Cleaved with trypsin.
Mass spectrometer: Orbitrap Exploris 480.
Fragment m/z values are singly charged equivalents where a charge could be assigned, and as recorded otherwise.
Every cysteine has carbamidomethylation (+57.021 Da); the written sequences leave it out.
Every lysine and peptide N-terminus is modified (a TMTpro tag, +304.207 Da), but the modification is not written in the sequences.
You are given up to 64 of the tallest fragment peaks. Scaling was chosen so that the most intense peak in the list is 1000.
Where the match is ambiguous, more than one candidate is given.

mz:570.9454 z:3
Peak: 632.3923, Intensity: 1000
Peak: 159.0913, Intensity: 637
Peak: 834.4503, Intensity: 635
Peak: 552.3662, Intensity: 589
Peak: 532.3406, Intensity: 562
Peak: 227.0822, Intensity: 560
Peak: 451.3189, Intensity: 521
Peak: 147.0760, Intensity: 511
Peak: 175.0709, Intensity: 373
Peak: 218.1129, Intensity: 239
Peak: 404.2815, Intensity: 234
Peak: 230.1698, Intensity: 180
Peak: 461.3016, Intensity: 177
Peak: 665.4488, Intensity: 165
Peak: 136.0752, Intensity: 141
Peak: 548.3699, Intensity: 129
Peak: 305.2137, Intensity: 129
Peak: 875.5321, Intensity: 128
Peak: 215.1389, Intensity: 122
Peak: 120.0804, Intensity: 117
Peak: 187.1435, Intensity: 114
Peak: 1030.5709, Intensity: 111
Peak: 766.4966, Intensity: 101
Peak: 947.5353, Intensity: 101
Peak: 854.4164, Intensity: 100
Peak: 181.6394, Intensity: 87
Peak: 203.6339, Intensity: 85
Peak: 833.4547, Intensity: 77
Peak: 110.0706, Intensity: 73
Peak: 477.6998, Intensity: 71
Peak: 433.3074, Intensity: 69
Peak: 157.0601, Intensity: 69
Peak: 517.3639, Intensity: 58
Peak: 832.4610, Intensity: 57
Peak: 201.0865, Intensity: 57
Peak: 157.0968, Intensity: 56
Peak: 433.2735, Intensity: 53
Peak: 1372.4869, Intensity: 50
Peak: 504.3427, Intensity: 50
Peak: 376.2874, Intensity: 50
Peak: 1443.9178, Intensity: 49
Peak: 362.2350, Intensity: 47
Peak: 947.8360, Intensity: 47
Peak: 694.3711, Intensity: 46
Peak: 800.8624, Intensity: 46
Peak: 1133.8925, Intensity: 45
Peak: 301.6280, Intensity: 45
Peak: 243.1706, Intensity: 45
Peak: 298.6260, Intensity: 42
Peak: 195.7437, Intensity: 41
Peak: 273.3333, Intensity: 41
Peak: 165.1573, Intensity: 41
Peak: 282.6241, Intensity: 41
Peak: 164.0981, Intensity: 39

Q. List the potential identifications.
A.
- GVAWNM(ox)DGGWVAQ [99%]

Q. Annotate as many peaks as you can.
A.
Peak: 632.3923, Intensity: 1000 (?)
Peak: 159.0913, Intensity: 637 (immonium W)
Peak: 834.4503, Intensity: 635 (?)
Peak: 552.3662, Intensity: 589 (?)
Peak: 532.3406, Intensity: 562 (b3)
Peak: 227.0822, Intensity: 560 (?)
Peak: 451.3189, Intensity: 521 (?)
Peak: 147.0760, Intensity: 511 (y1)
Peak: 175.0709, Intensity: 373 (?)
Peak: 218.1129, Intensity: 239 (y2)
Peak: 404.2815, Intensity: 234 (?)
Peak: 230.1698, Intensity: 180 (?)
Peak: 461.3016, Intensity: 177 (b2)
Peak: 665.4488, Intensity: 165 (?)
Peak: 136.0752, Intensity: 141 (?)
Peak: 548.3699, Intensity: 129 (?)
Peak: 305.2137, Intensity: 129 (tag ion)
Peak: 875.5321, Intensity: 128 (?)
Peak: 215.1389, Intensity: 122 (?)
Peak: 120.0804, Intensity: 117 (?)
Peak: 187.1435, Intensity: 114 (?)
Peak: 1030.5709, Intensity: 111 (?)
Peak: 766.4966, Intensity: 101 (?)
Peak: 947.5353, Intensity: 101 (?)
Peak: 854.4164, Intensity: 100 (?)
Peak: 181.6394, Intensity: 87 (?)
Peak: 203.6339, Intensity: 85 (?)
Peak: 833.4547, Intensity: 77 (?)
Peak: 110.0706, Intensity: 73 (?)
Peak: 477.6998, Intensity: 71 (?)
Peak: 433.3074, Intensity: 69 (a2)
Peak: 157.0601, Intensity: 69 (?)
Peak: 517.3639, Intensity: 58 (?)
Peak: 832.4610, Intensity: 57 (b5)
Peak: 201.0865, Intensity: 57 (y2-NH3)
Peak: 157.0968, Intensity: 56 (?)
Peak: 433.2735, Intensity: 53 (?)
Peak: 1372.4869, Intensity: 50 (?)
Peak: 504.3427, Intensity: 50 (a3)
Peak: 376.2874, Intensity: 50 (?)
Peak: 1443.9178, Intensity: 49 (?)
Peak: 362.2350, Intensity: 47 (b1)
Peak: 947.8360, Intensity: 47 (?)
Peak: 694.3711, Intensity: 46 (?)
Peak: 800.8624, Intensity: 46 (?)
Peak: 1133.8925, Intensity: 45 (?)
Peak: 301.6280, Intensity: 45 (?)
Peak: 243.1706, Intensity: 45 (?)
Peak: 298.6260, Intensity: 42 (?)
Peak: 195.7437, Intensity: 41 (?)
Peak: 273.3333, Intensity: 41 (?)
Peak: 165.1573, Intensity: 41 (?)
Peak: 282.6241, Intensity: 41 (?)
Peak: 164.0981, Intensity: 39 (?)

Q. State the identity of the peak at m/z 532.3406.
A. The annotation at m/z 532.3406 is b3, which stands for the first 3 residues (GVA), charge 1+.

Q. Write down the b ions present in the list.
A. b1, b2, b3 and b5.